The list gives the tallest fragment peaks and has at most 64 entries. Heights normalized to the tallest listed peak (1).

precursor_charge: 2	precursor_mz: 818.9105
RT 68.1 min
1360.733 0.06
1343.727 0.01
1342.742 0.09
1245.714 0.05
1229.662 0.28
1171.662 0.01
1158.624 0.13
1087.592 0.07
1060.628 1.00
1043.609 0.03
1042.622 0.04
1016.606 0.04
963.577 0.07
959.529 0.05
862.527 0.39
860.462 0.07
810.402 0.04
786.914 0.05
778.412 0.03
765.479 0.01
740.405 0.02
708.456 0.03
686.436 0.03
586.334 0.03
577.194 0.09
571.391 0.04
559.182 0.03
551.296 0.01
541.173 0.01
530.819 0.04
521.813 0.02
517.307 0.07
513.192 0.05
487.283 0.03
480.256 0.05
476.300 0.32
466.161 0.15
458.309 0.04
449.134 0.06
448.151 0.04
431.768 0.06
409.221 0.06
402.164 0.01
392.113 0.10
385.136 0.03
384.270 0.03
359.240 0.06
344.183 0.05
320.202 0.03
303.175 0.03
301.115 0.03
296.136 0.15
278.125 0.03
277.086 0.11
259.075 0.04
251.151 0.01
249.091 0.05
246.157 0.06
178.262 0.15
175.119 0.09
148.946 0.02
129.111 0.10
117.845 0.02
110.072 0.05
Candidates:
1. M(ox)EDGQPTPGHLVIAR (0.99)
Monoisotopic mass: 1635.8039 Da; Intensity explained: 56%; Backbone bonds with an ion: 13 of 14; Source protein: Methyltransferase protein (RHE_CH02423, Q2K7I5); Residues: 255-269; Organism: Rhizobium etli
Annotation:
y1	175.119
y2	246.157
y3	359.240
y4	458.309
y5	571.391
y6	708.456
y7	765.479
y8	862.527
y8++	431.768
y9	963.577
y10	1060.628
y10++	530.819
y12	1245.714
y13	1360.733
b2	277.086
b3	392.113
b4	449.134
b5	577.194
y10-H2O	1042.622
y10-NH3	1043.609
y10-H2O++	521.813
y11-NH3	1171.662
y11-NH3++	586.334
b2-H2O	259.075
b4-CH4SO	385.136
b5-CH4SO	513.192
b5-H2O	559.182
a2	249.091
prec-CH4SO++	786.914
prec-NH3++	810.402
internal HL	251.151
internal DGQ	301.115
immonium H	110.072
Looks chimeric with: SAHIAAQVSQNVSGIR, charge 2, m/z 819.44; its peaks: b3 296.136, b4 409.221, b5 480.256, b6 551.296, y8 860.462, y9 959.529, y10 1087.592, y11 1158.624, y12 1229.662, y13 1342.742

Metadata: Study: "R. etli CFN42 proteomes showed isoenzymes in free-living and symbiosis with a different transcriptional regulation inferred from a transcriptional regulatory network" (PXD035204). Species sampled: Rhizobium etli CFN 42. Cells lysed in urea/CHAPS, reduced, alkylated with IAA, ethanol-precipitated, lysines chemically acetylated, trypsin-digested, SDC removed; nano-LC-MS/MS on Orbitrap, MaxQuant label-free identification. Sample conditions: strain: CFN42; material: free-living cells; setting: free-living culture; time: 6 h growth; medium: minimal medium with ammonium chloride and succinate. Enzyme: trypsin. MS2 spectra: HCD, acquired on LTQ.